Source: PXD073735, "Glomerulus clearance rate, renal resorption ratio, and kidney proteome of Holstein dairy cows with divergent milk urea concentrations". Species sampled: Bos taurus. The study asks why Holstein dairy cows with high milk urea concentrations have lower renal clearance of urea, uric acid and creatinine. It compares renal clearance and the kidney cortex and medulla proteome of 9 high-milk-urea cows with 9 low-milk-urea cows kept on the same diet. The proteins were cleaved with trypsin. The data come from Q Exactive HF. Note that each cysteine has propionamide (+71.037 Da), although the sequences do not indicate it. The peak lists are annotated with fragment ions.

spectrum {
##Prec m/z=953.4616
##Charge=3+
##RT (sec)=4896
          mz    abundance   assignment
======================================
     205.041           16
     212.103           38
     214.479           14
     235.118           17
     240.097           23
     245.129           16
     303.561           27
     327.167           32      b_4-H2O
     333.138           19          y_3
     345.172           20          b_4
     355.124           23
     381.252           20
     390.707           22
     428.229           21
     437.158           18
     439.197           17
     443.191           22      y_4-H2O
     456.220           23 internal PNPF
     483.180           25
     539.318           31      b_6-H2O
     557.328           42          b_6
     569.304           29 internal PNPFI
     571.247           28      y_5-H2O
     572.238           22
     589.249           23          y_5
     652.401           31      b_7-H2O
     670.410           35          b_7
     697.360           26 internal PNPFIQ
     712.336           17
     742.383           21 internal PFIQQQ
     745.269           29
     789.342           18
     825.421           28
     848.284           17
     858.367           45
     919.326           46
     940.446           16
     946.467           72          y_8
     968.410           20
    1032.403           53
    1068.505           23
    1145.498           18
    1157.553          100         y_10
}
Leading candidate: GTSVVLICPQDGM[Oxidation]EAIPNPFIQQQDA
Certainty: 90%
Monoisotopic mass: 2857.3626 Da
Precursor error: +0.1 ppm
Backbone bonds with an ion: 7 of 25
Protein: LSM7 homolog, U6 small nuclear RNA and mRNA degradation associated (LSM7, F1N6T3)
Residues: 99-124
Protein's organism: Bos taurus
Residues whose order the peaks leave open: G1-V4, V5-L6, C8-I16, P17-N18, P19-I21, Q24-A26